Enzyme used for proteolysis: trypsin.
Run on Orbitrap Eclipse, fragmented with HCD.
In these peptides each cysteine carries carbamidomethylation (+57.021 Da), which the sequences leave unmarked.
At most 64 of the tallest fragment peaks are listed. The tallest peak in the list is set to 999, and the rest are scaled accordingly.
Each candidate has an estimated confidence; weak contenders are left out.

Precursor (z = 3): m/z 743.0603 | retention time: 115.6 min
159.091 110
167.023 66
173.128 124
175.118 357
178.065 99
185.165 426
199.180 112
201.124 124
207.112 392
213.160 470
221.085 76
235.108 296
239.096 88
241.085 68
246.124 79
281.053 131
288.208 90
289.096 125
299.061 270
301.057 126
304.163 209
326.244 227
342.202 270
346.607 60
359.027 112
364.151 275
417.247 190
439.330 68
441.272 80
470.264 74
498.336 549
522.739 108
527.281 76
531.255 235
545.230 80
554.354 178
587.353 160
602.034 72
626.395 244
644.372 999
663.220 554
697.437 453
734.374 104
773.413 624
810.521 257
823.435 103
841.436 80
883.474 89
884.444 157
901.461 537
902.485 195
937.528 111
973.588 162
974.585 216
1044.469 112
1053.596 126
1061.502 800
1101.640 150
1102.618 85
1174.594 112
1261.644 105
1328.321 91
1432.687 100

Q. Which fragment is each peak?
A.
* 175.118 = y1 +R
* 304.163 = y2 +E
* 417.247 = y3 +L
* 587.353 = y5 +GI
* 644.372 = y6 +G
* 773.413 = y7 +E
* 901.461 = y8 +Q
* 1061.502 = y9 +C
* 531.255 = y9++
* 1174.594 = y10 +L
* 1432.687 = y13 +GNS
* 213.160 = b2 +LV
* 326.244 = b3 +L
* 439.330 = b4 +L
* 554.354 = b5 +D
* 1053.596 = b10
* 883.474 = y8-H2O
* 884.444 = y8-NH3
* 1044.469 = y9-NH3
* 522.739 = y9-NH3++
* 185.165 = a2
* 173.128 = internal SL-CO
* 201.124 = internal SL
* 289.096 = internal CQ
* 342.202 = internal LLD
* 441.272 = internal VLLD
* 470.264 = internal LDLQ

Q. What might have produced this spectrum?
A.
- LVLLDLQGNSLCQEGGILER (99%)

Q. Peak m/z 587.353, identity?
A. The identity of the m/z 587.353 peak is y5: the last 5 residues (GILER), charge 1+.

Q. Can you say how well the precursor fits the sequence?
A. Expected m/z 743.0632; deviation -3.9 ppm.

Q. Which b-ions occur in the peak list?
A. b2, b3, b4, b5 and b10.